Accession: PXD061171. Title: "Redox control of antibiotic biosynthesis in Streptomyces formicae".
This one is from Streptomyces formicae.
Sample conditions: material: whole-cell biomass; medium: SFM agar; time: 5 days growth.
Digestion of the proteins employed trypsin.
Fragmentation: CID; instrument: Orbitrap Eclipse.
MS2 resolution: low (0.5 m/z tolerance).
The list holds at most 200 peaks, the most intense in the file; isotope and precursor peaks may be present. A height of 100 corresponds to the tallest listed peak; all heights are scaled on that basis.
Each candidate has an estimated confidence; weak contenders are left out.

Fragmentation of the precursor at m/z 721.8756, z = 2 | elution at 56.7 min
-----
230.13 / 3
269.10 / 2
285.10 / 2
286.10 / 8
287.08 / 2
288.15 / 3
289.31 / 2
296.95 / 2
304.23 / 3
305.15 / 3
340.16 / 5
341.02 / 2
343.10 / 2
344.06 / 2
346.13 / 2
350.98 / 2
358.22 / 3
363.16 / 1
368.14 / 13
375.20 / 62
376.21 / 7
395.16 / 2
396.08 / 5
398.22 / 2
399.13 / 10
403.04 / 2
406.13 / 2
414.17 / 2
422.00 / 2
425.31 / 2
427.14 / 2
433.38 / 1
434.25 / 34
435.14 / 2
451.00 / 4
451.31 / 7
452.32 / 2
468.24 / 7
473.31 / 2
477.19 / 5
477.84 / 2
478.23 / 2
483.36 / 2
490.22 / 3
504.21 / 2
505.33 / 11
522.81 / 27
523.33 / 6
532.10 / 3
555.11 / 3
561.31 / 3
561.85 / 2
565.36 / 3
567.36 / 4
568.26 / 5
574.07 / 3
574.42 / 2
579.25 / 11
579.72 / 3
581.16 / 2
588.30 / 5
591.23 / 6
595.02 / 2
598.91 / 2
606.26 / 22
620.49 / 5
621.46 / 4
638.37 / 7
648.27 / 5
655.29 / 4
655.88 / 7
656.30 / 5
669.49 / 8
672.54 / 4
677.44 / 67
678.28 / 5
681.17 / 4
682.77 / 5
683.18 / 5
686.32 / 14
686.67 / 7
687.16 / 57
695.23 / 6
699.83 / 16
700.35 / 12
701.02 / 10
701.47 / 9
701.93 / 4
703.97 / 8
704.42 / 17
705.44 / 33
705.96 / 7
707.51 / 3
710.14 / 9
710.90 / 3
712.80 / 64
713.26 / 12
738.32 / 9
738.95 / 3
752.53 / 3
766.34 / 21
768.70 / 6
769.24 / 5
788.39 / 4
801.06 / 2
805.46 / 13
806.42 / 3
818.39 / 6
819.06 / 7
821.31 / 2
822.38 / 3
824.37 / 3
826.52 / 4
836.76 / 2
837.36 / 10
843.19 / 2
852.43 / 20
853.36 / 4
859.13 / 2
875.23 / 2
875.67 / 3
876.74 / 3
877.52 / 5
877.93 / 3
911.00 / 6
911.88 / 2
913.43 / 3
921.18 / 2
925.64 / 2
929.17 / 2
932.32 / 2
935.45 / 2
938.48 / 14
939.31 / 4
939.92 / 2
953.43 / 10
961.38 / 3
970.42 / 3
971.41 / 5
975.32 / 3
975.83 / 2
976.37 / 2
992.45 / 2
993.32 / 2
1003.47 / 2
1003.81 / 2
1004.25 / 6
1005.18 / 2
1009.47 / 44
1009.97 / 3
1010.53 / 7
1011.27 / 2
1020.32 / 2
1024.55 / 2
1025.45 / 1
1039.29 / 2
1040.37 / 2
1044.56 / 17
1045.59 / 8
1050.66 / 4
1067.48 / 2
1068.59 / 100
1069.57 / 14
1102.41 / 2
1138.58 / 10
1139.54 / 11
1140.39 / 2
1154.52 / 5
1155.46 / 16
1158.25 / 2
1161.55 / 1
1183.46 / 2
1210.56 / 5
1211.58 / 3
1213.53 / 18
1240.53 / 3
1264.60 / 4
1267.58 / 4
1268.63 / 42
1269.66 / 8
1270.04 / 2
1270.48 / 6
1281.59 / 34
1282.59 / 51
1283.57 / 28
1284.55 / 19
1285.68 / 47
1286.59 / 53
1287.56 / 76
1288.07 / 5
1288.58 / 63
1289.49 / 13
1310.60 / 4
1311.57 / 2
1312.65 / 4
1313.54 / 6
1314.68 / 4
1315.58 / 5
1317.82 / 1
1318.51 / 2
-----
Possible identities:
1. [+304.2071]-EATVFTDAER, 99%
Monoisotopic mass: 1441.7374 Da; Mass error: -0.5 ppm; Explained intensity: 35%; Cleavages seen: 9 of 9; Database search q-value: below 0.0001
Peak labels: 286.10 -> y2-H2O, 304.23 -> y2, 375.20 -> y3, 376.21 -> y3 13C, 434.25 -> b1, 435.14 -> b1 13C, 490.22 -> y4, 505.33 -> b2, 588.30 -> b3-H2O, 591.23 -> y5, 606.26 -> b3, 677.44 -> a4, 705.44 -> b4, 712.80 -> prec-H2O²⁺, 738.32 -> y6, 837.36 -> y7, 852.43 -> b5, 853.36 -> b5 13C, 938.48 -> y8, 939.31 -> y8 13C, 953.43 -> b6, 992.45 -> y9-NH3, 1009.47 -> y9, 1068.59 -> b7, 1069.57 -> b7 13C, 1139.54 -> b8, 1140.39 -> b8 13C, 1268.63 -> b9, 1269.66 -> b9 13C